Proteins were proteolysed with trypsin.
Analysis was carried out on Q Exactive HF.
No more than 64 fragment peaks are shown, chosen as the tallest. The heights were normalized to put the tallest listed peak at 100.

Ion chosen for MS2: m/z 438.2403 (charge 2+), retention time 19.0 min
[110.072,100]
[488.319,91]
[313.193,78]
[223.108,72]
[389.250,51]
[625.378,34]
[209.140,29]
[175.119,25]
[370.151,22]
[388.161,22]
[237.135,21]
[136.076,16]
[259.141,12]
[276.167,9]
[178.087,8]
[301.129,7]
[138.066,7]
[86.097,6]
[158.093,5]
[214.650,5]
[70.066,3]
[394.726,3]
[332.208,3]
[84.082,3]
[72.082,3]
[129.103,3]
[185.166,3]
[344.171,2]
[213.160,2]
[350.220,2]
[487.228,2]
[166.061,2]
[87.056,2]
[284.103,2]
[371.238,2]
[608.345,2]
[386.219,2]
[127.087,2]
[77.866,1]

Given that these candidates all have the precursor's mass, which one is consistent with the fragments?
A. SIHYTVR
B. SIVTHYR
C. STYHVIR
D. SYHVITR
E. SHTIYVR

Candidate D, SYHVITR. Ion matches (b and y): 2 for A, 2 for B, 2 for C, 9 for D and 2 for E.

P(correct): 0.99
Fragment ions:
* 175.119 = y1
* 276.167 = y2
* 389.250 = y3
* 488.319 = y4
* 625.378 = y5
* 313.193 = y5(2+)
* 394.726 = y6(2+)
* 388.161 = b3
* 487.228 = b4
* 158.093 = y1-17
* 259.141 = y2-17
* 371.238 = y3-18
* 370.151 = b3-18
* 223.108 = a2
* 185.166 = VI-28 internal
* 209.140 = HV-28 internal
* 213.160 = VI internal
* 237.135 = HV internal
* 301.129 = YH internal
* 350.220 = HVI internal
* 72.082 = imm. V
* 86.097 = imm. L/I
* 110.072 = imm. H
* 136.076 = imm. Y